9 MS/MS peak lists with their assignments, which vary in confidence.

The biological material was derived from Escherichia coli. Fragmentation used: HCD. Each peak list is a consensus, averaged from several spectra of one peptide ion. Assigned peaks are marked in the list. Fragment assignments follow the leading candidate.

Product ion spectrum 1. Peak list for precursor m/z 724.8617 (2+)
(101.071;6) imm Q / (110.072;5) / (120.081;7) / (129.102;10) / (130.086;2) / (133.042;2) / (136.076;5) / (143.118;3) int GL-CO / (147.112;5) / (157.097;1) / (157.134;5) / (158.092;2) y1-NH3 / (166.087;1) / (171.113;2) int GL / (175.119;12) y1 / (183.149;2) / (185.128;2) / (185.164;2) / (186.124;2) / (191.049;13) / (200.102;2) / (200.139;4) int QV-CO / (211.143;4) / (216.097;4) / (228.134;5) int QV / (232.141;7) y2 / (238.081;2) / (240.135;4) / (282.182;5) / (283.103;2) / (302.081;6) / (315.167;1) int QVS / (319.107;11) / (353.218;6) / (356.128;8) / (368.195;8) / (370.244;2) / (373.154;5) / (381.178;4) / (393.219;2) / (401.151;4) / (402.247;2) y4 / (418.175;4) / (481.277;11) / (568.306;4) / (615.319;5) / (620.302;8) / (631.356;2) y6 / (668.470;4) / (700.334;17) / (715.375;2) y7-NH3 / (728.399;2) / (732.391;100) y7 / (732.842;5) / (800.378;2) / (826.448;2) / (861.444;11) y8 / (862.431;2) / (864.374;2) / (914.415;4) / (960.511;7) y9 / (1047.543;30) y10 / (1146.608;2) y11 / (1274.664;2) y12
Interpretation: [Carbamyl]-MQVSVETTQGLGR (0.99)
Modifications: carbamylation on the N-terminus; Chemical formula: C58H101N19O22S; Monoisotopic mass: 1447.7089 Da; Taxon: Escherichia coli

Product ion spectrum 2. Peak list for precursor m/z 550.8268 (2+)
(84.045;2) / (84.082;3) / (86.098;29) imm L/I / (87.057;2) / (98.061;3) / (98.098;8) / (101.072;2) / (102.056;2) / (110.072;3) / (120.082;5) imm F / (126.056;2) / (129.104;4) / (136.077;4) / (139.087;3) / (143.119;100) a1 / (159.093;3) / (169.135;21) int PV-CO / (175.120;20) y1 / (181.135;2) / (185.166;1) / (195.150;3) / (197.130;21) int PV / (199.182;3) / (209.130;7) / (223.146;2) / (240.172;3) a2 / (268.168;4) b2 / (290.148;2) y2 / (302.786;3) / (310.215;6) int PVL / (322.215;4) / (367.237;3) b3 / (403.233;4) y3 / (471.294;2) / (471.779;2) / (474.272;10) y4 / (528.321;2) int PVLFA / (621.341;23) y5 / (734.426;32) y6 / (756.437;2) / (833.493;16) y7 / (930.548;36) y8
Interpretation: [Carbamidomethyl]-LPVLFAIDR (0.99)
Modifications: carbamidomethylation on the N-terminus; Chemical formula: C52H85N13O13; Monoisotopic mass: 1099.6390 Da; Taxon: Escherichia coli

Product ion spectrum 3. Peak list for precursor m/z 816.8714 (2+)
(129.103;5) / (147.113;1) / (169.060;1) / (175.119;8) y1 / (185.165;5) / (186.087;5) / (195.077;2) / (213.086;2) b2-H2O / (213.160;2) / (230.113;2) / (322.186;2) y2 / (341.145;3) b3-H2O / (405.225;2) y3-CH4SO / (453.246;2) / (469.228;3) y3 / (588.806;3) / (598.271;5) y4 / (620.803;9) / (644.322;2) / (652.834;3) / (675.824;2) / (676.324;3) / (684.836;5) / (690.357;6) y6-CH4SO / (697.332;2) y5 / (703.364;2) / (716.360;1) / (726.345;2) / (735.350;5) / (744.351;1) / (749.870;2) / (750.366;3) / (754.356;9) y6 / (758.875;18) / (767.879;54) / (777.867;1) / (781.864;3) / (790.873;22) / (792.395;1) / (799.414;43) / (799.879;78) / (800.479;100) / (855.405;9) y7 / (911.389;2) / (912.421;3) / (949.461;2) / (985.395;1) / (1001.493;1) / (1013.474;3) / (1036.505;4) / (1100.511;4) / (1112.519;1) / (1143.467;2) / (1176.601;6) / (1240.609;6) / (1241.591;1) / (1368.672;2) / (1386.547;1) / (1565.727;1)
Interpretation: ETQKSTCTGVEM[Oxidation]FR (0.90)
Modifications: oxidation on M12; Chemical formula: C66H109N19O25S2; Monoisotopic mass: 1631.7283 Da

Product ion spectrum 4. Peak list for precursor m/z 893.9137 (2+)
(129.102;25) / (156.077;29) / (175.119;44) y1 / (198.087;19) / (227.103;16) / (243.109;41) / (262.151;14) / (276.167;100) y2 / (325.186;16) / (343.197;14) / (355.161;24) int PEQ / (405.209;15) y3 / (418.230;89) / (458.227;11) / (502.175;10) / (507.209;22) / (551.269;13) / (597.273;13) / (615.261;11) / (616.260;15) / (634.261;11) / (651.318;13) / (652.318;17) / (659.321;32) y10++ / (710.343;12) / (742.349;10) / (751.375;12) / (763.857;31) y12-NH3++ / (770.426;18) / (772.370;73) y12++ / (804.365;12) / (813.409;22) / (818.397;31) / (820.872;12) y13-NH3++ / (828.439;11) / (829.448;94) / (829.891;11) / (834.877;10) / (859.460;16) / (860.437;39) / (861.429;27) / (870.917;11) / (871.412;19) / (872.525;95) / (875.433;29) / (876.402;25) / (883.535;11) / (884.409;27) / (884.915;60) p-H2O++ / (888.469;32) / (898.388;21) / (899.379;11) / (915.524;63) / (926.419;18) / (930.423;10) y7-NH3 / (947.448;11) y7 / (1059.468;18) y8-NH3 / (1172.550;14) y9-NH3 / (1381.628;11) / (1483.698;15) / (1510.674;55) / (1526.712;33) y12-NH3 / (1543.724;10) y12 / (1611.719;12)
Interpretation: [Carboxymethyl]-ANPEQLEEQREETR (0.99)
Modifications: carboxymethylation on the N-terminus; Chemical formula: C71H115N23O31; Monoisotopic mass: 1785.8129 Da; Taxon: Escherichia coli

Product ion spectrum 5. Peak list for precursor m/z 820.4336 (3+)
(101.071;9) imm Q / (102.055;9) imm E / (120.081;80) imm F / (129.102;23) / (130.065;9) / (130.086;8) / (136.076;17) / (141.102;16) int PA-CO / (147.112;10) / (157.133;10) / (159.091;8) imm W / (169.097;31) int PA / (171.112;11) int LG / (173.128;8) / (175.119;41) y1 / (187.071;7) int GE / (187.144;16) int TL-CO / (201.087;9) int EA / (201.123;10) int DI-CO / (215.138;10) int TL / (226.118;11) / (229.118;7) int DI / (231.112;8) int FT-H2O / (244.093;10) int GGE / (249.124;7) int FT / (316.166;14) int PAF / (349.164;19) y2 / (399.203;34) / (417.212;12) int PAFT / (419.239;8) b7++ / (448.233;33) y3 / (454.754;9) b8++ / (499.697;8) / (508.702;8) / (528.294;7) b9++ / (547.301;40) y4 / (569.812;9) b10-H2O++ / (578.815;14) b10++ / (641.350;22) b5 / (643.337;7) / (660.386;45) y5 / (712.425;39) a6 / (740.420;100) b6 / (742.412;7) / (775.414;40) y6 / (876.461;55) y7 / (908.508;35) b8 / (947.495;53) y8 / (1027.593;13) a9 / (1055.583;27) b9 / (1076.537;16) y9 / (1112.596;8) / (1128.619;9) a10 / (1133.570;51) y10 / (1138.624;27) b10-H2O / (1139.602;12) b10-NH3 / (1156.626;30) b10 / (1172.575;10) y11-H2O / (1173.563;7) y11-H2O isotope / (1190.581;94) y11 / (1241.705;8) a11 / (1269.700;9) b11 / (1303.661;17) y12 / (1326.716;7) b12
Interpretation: LRGWQVPAFTLGGEATDIVVM[Carbamyl]R (0.99)
Modifications: carbamylation on M21; Chemical formula: C110H175N31O31S; Monoisotopic mass: 2458.2791 Da

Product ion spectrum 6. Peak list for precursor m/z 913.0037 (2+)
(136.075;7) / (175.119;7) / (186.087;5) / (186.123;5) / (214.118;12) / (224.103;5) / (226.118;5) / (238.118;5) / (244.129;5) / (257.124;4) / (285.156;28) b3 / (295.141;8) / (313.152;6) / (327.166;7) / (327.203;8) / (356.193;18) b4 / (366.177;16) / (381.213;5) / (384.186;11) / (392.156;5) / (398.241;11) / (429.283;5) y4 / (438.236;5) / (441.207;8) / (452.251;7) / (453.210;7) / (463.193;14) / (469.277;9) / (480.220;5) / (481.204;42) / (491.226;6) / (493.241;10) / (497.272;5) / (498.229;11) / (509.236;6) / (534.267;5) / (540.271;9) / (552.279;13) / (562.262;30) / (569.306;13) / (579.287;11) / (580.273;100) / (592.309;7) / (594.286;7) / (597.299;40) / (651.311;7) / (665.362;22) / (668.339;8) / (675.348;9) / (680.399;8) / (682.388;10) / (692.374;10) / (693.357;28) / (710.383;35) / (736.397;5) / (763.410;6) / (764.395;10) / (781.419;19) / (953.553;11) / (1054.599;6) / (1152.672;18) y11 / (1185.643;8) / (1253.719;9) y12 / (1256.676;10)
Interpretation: NGLACITPISALNQPGKK (0.90)
Modifications: none; Chemical formula: C79H137N23O24S; Monoisotopic mass: 1823.9928 Da; Taxon: Escherichia coli

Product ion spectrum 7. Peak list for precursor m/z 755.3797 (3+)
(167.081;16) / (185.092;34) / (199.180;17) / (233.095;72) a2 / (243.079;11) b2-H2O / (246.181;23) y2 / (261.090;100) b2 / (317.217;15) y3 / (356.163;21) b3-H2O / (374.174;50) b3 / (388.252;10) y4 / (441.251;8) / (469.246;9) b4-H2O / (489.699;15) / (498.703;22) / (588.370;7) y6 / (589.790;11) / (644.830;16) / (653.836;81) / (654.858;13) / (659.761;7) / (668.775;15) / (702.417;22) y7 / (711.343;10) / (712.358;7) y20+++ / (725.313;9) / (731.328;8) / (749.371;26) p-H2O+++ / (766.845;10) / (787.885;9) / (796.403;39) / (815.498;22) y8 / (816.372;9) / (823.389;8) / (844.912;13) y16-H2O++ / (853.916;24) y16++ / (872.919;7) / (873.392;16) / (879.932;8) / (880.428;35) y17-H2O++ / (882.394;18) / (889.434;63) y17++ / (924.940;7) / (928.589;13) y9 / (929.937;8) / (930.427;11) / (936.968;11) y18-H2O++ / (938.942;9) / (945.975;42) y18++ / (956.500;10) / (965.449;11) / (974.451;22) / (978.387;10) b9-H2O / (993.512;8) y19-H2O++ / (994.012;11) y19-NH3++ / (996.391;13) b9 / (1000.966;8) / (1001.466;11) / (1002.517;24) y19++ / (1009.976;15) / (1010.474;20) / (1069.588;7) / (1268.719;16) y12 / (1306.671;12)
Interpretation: EMLIADGIDPNELLNSLAAVK and a potassium ion in place of a proton (+37.956 Da), position not fixed by the fragments (0.99)
Taxon: Escherichia coli

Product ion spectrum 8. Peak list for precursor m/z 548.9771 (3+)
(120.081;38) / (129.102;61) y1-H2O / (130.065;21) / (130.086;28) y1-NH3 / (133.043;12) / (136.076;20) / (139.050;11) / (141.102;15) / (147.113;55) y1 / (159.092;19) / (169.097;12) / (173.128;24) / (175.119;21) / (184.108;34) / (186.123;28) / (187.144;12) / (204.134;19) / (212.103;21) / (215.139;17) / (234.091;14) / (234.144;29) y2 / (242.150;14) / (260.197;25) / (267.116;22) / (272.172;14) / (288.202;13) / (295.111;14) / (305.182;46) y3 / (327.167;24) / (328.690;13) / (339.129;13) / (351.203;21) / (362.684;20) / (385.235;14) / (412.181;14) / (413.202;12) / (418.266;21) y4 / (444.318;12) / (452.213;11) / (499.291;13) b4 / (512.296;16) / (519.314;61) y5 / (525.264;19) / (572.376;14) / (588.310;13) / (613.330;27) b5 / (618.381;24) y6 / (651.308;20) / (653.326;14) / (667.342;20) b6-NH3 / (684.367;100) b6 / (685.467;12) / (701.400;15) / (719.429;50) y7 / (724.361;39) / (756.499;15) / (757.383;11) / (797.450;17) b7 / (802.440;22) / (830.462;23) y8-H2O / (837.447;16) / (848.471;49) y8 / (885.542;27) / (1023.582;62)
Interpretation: [Carbamidomethyl]-AEKINALETVTIASK (0.75); AEK[Carbamidomethyl]INALETVTIASK (0.10); AE[Carbamidomethyl]KINALETVTIASK (0.10)
Taxon: Escherichia coli

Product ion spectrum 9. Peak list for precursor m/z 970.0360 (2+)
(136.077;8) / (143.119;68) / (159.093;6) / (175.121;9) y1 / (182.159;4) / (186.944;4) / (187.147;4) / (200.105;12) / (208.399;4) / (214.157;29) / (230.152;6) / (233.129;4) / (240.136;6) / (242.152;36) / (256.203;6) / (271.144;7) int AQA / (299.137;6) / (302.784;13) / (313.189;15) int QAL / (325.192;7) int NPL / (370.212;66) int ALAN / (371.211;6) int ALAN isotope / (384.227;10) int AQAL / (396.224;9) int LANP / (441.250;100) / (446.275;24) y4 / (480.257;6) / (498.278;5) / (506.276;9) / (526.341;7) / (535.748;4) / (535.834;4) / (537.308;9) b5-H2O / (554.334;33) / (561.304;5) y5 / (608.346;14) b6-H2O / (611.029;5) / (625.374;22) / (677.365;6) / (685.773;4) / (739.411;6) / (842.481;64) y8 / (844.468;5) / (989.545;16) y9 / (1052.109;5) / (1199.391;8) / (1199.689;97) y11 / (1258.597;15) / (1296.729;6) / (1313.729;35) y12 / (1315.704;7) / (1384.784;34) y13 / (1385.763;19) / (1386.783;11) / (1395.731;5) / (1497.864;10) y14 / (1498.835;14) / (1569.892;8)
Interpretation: [Carboxymethyl]-LAQALANPLFPALDSALR (0.99)
Modifications: carboxymethylation on the N-terminus; Chemical formula: C88H143N23O26; Monoisotopic mass: 1938.0575 Da; Taxon: Escherichia coli